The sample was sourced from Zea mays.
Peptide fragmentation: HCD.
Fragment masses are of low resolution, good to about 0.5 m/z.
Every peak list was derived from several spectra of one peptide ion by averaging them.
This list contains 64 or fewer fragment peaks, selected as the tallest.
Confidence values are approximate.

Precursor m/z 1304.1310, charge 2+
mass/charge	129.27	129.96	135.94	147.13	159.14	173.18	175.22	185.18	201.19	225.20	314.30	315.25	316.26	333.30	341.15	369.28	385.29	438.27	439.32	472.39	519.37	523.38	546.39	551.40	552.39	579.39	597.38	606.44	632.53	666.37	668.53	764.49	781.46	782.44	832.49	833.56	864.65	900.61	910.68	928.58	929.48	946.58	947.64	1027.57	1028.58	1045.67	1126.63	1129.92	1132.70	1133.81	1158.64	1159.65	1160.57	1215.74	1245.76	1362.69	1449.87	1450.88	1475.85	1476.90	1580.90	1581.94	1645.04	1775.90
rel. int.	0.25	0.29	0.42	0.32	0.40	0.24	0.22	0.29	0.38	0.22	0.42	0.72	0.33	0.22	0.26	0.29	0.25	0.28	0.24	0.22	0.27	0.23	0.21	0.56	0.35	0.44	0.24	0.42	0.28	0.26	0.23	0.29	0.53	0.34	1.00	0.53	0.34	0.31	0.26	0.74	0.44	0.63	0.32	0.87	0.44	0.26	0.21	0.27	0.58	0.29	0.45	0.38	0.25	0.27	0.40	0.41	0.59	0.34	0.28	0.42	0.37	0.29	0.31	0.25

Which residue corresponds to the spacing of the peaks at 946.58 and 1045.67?
Here the gap is 99.09, a match for valine (V) with its residue mass of 99.07.

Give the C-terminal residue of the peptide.
K, that is, lysine.

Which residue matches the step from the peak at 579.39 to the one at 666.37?
Gap: 86.98 | Match: serine (S) | Residue mass: 87.03

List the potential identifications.
IAEQHSDFVMGFISVNPESWSVK 99%

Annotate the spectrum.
{"y1-H2O": 129.27, "y1": 147.13, "immonium W": 159.14, "b2": 185.18, "b3": 314.30, "y3": 333.30, "y4": 519.37, "a5": 551.40, "b5": 579.39, "y5": 606.44, "b6": 666.37, "b7-NH3": 764.49, "b7": 781.46, "b7 13C": 782.44, "y7": 832.49, "y7 13C": 833.56, "b8": 928.58, "b8 13C": 929.48, "y8": 946.58, "y8 13C": 947.64, "b9": 1027.57, "b9 13C": 1028.58, "y9": 1045.67, "y10": 1132.70, "y10 13C": 1133.81, "b10": 1158.64, "b10 13C": 1159.65, "b11": 1215.74, "y11": 1245.76, "b12": 1362.69, "y13": 1449.87, "y13 13C": 1450.88, "b13": 1475.85, "y14": 1580.90, "y14 13C": 1581.94, "b16": 1775.90}

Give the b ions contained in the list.
b2, b3, b5, b6, b7, b8, b9, b10, b11, b12, b13 and b16.

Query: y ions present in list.
y1, y3, y4, y5, y7, y8, y9, y10, y11, y13 and y14.